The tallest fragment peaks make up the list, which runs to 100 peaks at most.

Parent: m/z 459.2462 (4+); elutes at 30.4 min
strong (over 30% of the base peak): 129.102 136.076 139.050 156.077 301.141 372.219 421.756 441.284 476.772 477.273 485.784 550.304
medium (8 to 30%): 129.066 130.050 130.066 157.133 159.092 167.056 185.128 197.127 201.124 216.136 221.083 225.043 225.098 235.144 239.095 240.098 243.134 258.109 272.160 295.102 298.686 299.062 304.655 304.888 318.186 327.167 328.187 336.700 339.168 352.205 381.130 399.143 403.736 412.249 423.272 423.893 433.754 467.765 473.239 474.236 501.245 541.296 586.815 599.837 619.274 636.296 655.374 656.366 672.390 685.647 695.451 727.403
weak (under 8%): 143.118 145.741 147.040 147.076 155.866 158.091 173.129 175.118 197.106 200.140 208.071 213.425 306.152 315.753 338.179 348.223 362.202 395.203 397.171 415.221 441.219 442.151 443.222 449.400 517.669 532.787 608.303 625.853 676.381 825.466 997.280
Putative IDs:
- SKEQYVEQVAPPRRF, probability 0.99
Chemical formula: C82H128N24O24 | Calculated mass: 1832.9533 Da | Precursor mass error: +1.3 ppm | Explained intensity: 34% | Backbone bonds with an ion: 8 of 14 | Species: Hermetia illucens | Neutral mass: 1832.956 Da | Residues the ladder does not order: S1-K2, E3-Q4, P11-F15
Peak assignments:
ion	m/z
y9²⁺	550.304
Y immonium	136.076
y8²⁺	485.784
y7²⁺	421.756
y8-NH3²⁺	477.273
y6²⁺	372.219
y5-NH3	655.374
y9-H2O²⁺	541.296
y5²⁺	336.700
b4	473.239
y5-NH3²⁺	328.187
b5	636.296
b5-NH3	619.274
b2	216.136
y10²⁺	599.837
b3-H2O	327.167
y5	672.390
a5	608.303
y7-NH3	825.466

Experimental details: Sample organism: Hermetia illucens. The analysis was done without digesting the sample with a protease. Acquired on Q Exactive HF-X with HCD.